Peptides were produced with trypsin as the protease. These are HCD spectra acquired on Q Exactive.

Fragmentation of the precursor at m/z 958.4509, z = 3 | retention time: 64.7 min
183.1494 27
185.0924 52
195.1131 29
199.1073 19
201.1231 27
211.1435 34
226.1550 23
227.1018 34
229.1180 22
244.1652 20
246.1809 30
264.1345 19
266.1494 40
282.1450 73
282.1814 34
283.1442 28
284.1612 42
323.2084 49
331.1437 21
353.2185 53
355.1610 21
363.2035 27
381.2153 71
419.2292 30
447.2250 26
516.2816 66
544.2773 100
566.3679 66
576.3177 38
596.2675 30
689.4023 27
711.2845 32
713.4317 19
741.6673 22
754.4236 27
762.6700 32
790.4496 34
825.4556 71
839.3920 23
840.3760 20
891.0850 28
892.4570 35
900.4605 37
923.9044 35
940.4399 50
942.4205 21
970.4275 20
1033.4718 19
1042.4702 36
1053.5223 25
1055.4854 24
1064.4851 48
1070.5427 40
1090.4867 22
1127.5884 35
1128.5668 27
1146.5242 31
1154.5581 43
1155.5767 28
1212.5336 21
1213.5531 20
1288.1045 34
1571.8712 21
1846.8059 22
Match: TTPPSVYPLAPGC[Carbamidomethyl]GDTTGSSVTLGC[Carbamidomethyl]LVK and a calcium ion in place of two protons (+37.947 Da), position not fixed by the fragments
How sure: 40%
Other candidates: nothing close
Neutral mass: 2872.331 Da
Interpreted peaks: {"246.1809": "y2", "576.3177": "y5", "689.4023": "y6", "790.4496": "y7", "1846.8059": "y18", "923.9044": "y18^2", "1064.4851": "y21^2", "891.0850": "y26^3", "1055.4854": "y21-H2O^2", "185.0924": "b2-H2O", "282.1450": "b3-H2O"}